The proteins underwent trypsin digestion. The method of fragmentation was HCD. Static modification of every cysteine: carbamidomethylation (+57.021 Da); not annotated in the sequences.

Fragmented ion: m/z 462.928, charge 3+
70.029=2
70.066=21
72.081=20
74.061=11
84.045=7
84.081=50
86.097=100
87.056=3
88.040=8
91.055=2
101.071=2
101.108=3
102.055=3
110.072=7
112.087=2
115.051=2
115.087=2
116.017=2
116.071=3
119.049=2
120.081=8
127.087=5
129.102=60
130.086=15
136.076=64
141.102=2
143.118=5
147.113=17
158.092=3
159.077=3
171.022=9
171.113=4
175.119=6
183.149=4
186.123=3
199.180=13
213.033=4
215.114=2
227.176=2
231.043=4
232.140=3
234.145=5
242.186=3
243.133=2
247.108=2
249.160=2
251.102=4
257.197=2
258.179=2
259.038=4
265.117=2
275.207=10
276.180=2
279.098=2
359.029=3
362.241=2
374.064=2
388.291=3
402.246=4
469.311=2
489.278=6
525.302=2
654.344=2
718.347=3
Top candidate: GKVALVTGGDSGIGR
Confidence: 0.98
PTMs: none | Elemental formula: C58H103N19O20 | Calculated monoisotopic mass: 1385.7627 Da | Explained intensity: 41% | Cleavages seen: 7 of 14 | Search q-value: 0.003
What each peak is: 72.081 (immonium V) | 74.061 (immonium T) | 84.081 (immonium K-NH3) | 86.097 (immonium L/I) | 88.040 (immonium D) | 101.108 (immonium K) | 112.087 (immonium R-NH3) | 158.092 (y1-NH3) | 175.119 (y1) | 186.123 (b2) | 215.114 (y2-NH3) | 232.140 (y2) | 257.197 (a3) | 276.180 (b6-NH3 2+) | 402.246 (y4) | 469.311 (b5) | 489.278 (y5) | 718.347 (y8)